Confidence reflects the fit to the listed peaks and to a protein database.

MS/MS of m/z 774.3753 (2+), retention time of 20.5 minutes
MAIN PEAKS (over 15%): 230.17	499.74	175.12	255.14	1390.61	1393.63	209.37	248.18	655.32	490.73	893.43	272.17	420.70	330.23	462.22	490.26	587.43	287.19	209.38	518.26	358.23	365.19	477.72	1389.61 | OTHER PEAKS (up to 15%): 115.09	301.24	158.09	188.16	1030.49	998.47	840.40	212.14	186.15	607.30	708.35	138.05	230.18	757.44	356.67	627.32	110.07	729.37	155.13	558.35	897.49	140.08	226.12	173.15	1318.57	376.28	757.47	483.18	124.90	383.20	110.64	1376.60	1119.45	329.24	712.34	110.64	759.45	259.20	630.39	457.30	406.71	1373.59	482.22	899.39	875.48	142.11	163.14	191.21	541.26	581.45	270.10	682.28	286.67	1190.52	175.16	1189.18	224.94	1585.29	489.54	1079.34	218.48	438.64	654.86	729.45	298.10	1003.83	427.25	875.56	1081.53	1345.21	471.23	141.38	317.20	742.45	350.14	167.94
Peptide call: [TMT6plex]-GAC[Carbamidomethyl]HGQTGMFPR
How sure: almost certain
Mods: a TMT 6/10/11-plex tag on the N-terminus and carbamidomethylation on C3
Chemical formula: C62[13C]4H103N20[15N]O18S2
Calculated monoisotopic mass: 1546.7336 Da
Intensity explained: 47%
Cleavages seen: 10 of 11
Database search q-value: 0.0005
Taxon: Homo sapiens
Neutral mass: 1546.736 Da
Fragment annotation: 110.07 -> imm. H; 158.09 -> y1-NH3; 175.12 -> y1; 230.17 -> whole tag; 255.14 -> y2-NH3; 259.20 -> a1; 272.17 -> y2; 287.19 -> b1; 330.23 -> a2; 358.23 -> b2; 420.70 -> b6^2; 462.22 -> b7-H2O^2; 471.23 -> b7^2; 483.18 -> int C[Carbamidomethyl]HGQ; 490.26 -> a3; 490.73 -> b8-H2O^2; 499.74 -> b8^2; 518.26 -> b3; 607.30 -> y5; 627.32 -> a4; 655.32 -> b4; 708.35 -> y6; 712.34 -> b5; 840.40 -> b6; 893.43 -> y8; 998.47 -> b8; 1030.49 -> y9; 1190.52 -> y10

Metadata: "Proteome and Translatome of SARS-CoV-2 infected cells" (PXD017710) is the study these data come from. The sample was obtained from Homo sapiens. Experimental condition: run type: fraction series; material: cells; fraction: 5. Protease for the digest: trypsin. Data were collected with HCD fragmentation on Q Exactive HF.